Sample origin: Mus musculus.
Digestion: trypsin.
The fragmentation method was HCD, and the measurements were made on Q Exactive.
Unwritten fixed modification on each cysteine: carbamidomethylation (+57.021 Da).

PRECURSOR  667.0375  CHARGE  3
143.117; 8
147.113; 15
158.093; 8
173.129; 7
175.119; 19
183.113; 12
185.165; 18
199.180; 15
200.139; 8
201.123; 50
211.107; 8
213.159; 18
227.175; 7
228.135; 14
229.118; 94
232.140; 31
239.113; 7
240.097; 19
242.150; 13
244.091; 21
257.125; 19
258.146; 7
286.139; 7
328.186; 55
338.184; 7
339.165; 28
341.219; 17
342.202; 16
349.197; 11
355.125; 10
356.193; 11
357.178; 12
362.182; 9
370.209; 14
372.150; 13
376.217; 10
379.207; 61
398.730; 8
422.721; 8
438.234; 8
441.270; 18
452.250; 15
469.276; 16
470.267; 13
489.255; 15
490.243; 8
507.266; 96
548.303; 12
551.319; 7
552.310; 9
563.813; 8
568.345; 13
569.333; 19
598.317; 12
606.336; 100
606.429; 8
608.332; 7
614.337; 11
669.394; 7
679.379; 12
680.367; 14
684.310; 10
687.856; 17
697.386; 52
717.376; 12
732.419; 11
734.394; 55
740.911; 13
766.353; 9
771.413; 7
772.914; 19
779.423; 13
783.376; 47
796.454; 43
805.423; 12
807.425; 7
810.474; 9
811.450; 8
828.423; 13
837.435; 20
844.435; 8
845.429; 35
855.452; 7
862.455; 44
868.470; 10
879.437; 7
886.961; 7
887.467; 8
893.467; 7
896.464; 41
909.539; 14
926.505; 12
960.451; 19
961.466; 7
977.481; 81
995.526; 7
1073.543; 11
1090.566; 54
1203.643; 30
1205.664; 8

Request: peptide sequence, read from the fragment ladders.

Precursor: m/z 667.0375; charge: 3+; neutral mass: 1998.091 Da.

y series from the C-terminal end, starting value H2O + H+ (19.018):
y1 175.119: +156.101 = R
y2 232.140: +57.021 = G
y3 379.207: +147.067 = F
y4 507.266: +128.059 = Q
y5 606.336: +99.070 = V
y6 734.394: +128.058 = Q
y7 862.455: +128.061 = Q
y8 977.481: +115.026 = D
y9 1090.566: +113.085 = L/I
y10 1203.643: +113.077 = L/I
How far from the last y ion to MH+? 795.45 = a gap that this step does not resolve

Beginning at a proton (1.007), read the b ions from the N-terminus:
b2 229.118: +228.111 = a mass that would fit D + L/I, or E + V, or M + P
b3 328.186: +99.068 = V
b4 441.270: +113.084 = L/I
b5 569.333: +128.063 = Q
b6 697.386: +128.053 = Q
b7 796.454: +99.068 = V
b8 909.539: +113.085 = L/I

The steps fix (228.111 Da)VLQQVLLDQQVQFGR, where a mass stands for residues that they leave open. Read L as L or I.

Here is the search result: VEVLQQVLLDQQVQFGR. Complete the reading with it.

VE accounts for the 228.111 gap (calc. 228.111).
Total: 1998.090 Da calculated, 1998.091 Da from the precursor.

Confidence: 0.99
Assigned peaks:
y1	175.12
y2	232.14
y3	379.21
y4	507.27
y5	606.34
y6	734.39
y7	862.46
y8	977.48
y9	1090.57
y10	1203.64
b2	229.12
b3	328.19
b4	441.27
b5	569.33
b6	697.39
b7	796.45
b8	909.54
y1-NH3	158.09
y3-NH3	362.18
y4-H2O	489.26
y4-NH3	490.24
y7-NH3	845.43
y8-NH3	960.45
y9-NH3	1073.54
y13-NH3^2	771.41
b2-H2O	211.11
b5-H2O	551.32
b6-H2O	679.38
b6-NH3	680.37
b7-NH3	779.42
a2	201.12
a6	669.39
internal-VL-CO	185.17
internal-LL-CO	199.18
internal-QV-CO	200.14
internal-VL	213.16
internal-LL	227.18
internal-QV	228.14
internal-LQ	242.15
internal-DQ	244.09
internal-QQ	257.13
internal-VLQ	341.22
internal-EVL	342.20
internal-QQV	356.19
internal-LDQ	357.18
internal-LQQ	370.21
internal-DQQ	372.15
internal-VLQQ	469.28